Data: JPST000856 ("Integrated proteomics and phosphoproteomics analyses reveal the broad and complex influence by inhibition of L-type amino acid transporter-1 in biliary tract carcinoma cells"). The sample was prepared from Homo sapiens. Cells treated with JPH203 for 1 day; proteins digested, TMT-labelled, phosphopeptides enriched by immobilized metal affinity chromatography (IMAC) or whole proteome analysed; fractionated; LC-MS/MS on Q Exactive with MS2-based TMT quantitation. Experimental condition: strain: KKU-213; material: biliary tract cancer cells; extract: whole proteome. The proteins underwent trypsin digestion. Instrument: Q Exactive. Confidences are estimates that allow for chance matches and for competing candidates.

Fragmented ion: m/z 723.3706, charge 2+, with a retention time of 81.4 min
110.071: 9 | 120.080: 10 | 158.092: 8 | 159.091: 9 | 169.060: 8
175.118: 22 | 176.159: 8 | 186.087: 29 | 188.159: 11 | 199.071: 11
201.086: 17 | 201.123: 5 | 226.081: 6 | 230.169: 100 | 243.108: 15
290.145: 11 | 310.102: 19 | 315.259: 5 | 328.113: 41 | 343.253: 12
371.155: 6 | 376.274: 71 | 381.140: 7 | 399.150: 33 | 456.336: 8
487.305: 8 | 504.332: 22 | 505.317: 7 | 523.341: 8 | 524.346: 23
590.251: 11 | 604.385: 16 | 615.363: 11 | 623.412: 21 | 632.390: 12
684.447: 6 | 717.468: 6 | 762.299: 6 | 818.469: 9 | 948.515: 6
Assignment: (tmt)-LLIDGDGAGDDR, 90%
PTMs: a TMT 6/10/11-plex tag on the N-terminus | Molecular formula: C57[13C]4H101N16[15N]O23 | Precursor error: -6.5 ppm | Share of listed intensity explained: 29% | Stretches of unproven order: I3-D4, G5-D6, G7-D10
Fragment matches:
110.071: 9 = ? | 120.080: 10 = ? | 158.092: 8 = y1-NH3 | 159.091: 9 = ? | 169.060: 8 = ?
175.118: 22 = y1 | 176.159: 8 = ? | 186.087: 29 = ? | 188.159: 11 = ? | 199.071: 11 = ?
201.086: 17 = ? | 201.123: 5 = ? | 226.081: 6 = ? | 230.169: 100 = cleaved tag | 243.108: 15 = ?
290.145: 11 = y2 | 310.102: 19 = ? | 315.259: 5 = a1 | 328.113: 41 = ? | 343.253: 12 = b1
371.155: 6 = ? | 376.274: 71 = ? | 381.140: 7 = ? | 399.150: 33 = ? | 456.336: 8 = b2
487.305: 8 = ? | 504.332: 22 = ? | 505.317: 7 = ? | 523.341: 8 = ? | 524.346: 23 = ?
590.251: 11 = y6 | 604.385: 16 = ? | 615.363: 11 = ? | 623.412: 21 = ? | 632.390: 12 = ?
684.447: 6 = b4 | 717.468: 6 = ? | 762.299: 6 = y8 | 818.469: 9 = ? | 948.515: 6 = ?